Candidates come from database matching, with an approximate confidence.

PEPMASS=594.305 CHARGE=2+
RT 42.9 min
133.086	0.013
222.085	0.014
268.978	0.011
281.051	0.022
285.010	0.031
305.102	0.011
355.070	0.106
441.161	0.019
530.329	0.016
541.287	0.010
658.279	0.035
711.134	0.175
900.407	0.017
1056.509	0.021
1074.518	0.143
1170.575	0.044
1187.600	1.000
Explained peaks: [(530.329, "y4"), (658.279, "b5"), (900.407, "b7"), (1056.509, "b8"), (1187.600, "precursor")]
Assignment: REEQDLERL
Assignment confidence: 90%
Chemical formula: C48H82N16O19; Calculated monoisotopic mass: 1186.5942 Da; Cleavages seen: 3 of 8; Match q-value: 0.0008; Source protein: Uroporphyrinogen decarboxylase (UROD, P06132); Position in protein: 113-121; Protein's organism: Homo sapiens; Precursor neutral mass: 1186.595 Da

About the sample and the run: Source species: Homo sapiens. Conditions of this sample: material: primary tumor tissue (colon); clinical group: colorectal adenocarcinoma; extract: HLA class I peptides (W6/32 immunoprecipitation). The spectra come from peptides that were not subjected to protease digestion. Run on Orbitrap Ascend.